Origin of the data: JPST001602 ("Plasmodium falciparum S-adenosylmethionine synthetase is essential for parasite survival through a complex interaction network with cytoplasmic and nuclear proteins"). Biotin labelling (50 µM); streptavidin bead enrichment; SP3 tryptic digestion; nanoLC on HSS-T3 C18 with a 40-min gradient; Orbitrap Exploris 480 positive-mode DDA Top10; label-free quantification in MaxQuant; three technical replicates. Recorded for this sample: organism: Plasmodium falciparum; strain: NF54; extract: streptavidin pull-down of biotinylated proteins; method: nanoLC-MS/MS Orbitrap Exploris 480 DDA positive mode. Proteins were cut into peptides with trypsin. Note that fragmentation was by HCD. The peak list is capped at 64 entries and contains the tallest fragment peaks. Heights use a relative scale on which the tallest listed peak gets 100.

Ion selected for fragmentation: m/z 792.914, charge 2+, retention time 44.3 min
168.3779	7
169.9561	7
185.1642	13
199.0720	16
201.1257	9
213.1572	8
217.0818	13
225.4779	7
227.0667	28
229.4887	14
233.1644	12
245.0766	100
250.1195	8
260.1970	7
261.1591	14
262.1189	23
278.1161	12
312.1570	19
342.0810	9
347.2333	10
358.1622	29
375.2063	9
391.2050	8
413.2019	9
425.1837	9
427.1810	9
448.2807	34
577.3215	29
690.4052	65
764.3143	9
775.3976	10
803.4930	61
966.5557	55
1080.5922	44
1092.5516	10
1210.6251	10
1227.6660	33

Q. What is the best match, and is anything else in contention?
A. EDIFNYIIETSIK
Reliability: confident

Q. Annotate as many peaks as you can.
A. 245.08 b_2; 690.41 y_6; 803.49 y_7; 966.56 y_8; 1080.59 y_9; 448.28 y_4; 1227.67 y_10; 577.32 y_5; 358.16 b_3; 227.07 b_2-H2O; 262.12 int. FN; 261.16 int. IF; 217.08 a_2; 278.12 int. NY; 233.16 int. IF-CO; 347.23 y_3; 1210.63 y_10-NH3; 764.31 b_6-H2O; 425.18 int. FNY; 375.21 int. IFN; 201.13 int. SI; 250.12 int. NY-CO; 260.20 y_2

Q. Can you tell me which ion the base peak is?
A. That's b_2 at m/z 245.0766, in other words the first 2 residues (ED), charge 1+.

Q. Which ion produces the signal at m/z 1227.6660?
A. It is y_10 at m/z 1227.6660: the last 10 residues (FNYIIETSIK), charge 1+.

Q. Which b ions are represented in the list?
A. b2 and b3.

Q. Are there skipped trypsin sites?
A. The peptide contains none.